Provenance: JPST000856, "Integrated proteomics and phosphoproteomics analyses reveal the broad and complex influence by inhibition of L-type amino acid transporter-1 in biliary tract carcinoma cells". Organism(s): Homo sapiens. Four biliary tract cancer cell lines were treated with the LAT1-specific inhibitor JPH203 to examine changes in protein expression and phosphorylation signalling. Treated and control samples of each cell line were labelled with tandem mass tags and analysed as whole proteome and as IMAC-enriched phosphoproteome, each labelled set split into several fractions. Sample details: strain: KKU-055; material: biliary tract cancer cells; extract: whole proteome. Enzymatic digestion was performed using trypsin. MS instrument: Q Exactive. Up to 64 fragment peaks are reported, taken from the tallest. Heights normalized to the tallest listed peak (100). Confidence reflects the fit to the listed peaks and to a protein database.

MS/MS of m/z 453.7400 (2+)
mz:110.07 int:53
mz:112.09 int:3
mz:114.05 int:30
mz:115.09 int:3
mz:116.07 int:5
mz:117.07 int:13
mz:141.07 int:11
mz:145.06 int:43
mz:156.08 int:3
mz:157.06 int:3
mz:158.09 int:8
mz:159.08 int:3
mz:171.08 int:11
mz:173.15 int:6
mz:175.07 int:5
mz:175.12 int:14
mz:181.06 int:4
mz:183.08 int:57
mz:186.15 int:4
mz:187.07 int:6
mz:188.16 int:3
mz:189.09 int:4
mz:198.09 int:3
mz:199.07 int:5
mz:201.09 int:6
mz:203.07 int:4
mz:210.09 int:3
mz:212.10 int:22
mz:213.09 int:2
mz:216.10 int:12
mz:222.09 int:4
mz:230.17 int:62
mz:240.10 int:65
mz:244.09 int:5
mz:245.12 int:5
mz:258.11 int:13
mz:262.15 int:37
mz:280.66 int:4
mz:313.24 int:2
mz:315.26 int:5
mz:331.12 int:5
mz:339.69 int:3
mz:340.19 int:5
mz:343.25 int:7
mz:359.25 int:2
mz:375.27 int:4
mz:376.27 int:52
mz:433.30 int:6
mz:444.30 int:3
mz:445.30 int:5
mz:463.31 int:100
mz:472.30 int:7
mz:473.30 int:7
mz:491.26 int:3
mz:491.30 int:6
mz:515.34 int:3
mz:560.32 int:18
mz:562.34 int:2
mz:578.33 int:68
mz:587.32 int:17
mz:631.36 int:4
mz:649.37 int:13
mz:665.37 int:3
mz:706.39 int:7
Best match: [Acetyl]-ASGADSK[TMT6plex] (99%)
PTMs: acetylation on the N-terminus and a TMT 6/10/11-plex tag on K7 | Formula: C34[13C]4H64N9[15N]O15 | Calculated mass: 905.4657 Da | Precursor mass error: -0.3 ppm | Matched intensity: 67% | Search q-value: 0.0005 | Stretches of unproven order: none
Peak labels:
376.27 y1+
463.31 y2+
578.33 y3+
649.37 y4+
706.39 y5+
114.05 b1+
201.09 b2+
258.11 b3+
359.25 y1-NH3+
445.30 y2-H2O+
560.32 y3-H2O+
631.36 y4-H2O+
183.08 b2-H2O+
240.10 b3-H2O+
117.07 SG-CO internal
145.06 SG internal
159.08 AD-CO internal
175.07 DS-CO internal
187.07 AD internal
198.09 SGA-H2O internal
203.07 DS internal
216.10 SGA internal
244.09 GAD internal
331.12 SGAD internal
230.17 cleaved tag